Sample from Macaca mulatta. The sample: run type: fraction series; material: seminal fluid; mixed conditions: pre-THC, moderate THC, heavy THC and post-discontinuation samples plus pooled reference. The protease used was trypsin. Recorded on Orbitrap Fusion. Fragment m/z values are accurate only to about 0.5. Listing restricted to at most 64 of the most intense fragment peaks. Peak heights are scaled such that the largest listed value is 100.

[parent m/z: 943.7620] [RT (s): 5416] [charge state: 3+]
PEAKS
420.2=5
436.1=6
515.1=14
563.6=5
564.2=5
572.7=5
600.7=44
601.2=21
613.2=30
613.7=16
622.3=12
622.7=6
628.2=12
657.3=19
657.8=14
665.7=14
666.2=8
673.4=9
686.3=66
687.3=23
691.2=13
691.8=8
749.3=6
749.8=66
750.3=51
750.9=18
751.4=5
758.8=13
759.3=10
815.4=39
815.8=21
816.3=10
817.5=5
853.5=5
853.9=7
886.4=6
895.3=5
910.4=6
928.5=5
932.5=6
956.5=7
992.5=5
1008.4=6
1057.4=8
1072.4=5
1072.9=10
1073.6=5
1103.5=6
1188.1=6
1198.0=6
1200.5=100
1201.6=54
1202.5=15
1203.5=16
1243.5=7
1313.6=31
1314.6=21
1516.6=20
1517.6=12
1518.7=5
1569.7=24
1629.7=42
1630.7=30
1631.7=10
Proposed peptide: [TMTpro]-DPC[Carbamidomethyl]GC[Carbamidomethyl]YSVSSVLPGC[Carbamidomethyl]AEPWNNR, 0.90
Error: +0.0 ppm; Precursor neutral mass: 2828.264 Da; Stretches of unproven order: P2-Y6, S10-V11, G14-C15, P18-R22
Fragment assignments:
* 420.2 = b1
* 572.7 = b7^2
* 600.7 = y10^2
* 622.3 = b8^2
* 657.3 = y11^2
* 665.7 = b9^2
* 686.3 = y5
* 687.3 = y5 M+1
* 750.3 = y13^2
* 758.8 = b11^2
* 815.4 = y6
* 815.8 = b12^2
* 886.4 = y7
* 1008.4 = b16^2
* 1057.4 = b6
* 1072.9 = b17^2
* 1103.5 = y9
* 1200.5 = y10
* 1201.6 = y10 M+1
* 1243.5 = b8
* 1313.6 = y11
* 1314.6 = y11 M+1
* 1516.6 = b11
* 1517.6 = b11 M+1
* 1569.7 = y14-NH3
* 1629.7 = b12
* 1630.7 = b12 M+1